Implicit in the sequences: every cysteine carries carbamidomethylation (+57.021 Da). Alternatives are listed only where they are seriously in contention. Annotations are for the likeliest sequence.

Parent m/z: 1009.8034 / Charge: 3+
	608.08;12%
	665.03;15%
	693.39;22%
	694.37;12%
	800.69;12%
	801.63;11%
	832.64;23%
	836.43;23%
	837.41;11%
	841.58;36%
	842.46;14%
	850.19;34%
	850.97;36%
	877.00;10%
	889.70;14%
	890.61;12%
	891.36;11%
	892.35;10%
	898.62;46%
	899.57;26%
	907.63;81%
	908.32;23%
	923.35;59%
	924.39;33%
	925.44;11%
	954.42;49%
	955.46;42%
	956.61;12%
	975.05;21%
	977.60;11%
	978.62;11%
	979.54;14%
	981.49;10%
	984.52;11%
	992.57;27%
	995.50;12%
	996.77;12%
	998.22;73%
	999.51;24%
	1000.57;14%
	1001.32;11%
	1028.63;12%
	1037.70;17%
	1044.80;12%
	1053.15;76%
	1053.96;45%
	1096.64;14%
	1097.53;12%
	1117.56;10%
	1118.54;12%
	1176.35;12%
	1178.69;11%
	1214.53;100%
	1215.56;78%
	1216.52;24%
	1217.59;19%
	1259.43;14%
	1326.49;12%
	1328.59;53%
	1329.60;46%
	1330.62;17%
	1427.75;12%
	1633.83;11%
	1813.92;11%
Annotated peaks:
954.42	y8
1117.56	y9 +Y
1214.53	y10 +P
1328.59	y11 +N
665.03	y11++
1427.75	y12 +V
1053.15	y19++
1096.64	y20++ +S
836.43	b7
923.35	b8 +S
800.69	b15++
850.19	b16++ +V
907.63	b17++ +N
1037.70	b19++ +PY
995.50	y18-H2O++
1028.63	b19-H2O++
837.41	b7 13C
924.39	b8 13C
1215.56	y10 13C
1329.60	y11 13C
Top candidate: RQTTDSFSPGTGSM[Oxidation]MVNPYPDFFTSLK
How sure: 45%
Alternatives: RQTTDSFSPGTGSMM[Oxidation]VNPYPDFFTSLK (45%)
Positional isomers that this scan does not fully resolve.
Precursor neutral mass: 3026.388 Da

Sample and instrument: Taxonomy: Magallana gigas. Sample conditions: material: gill mitochondria; extract: phosphoprotein-enriched mitochondrial proteins. Digestion protease: trypsin. Expect fragment mass errors of up to 0.5 m/z.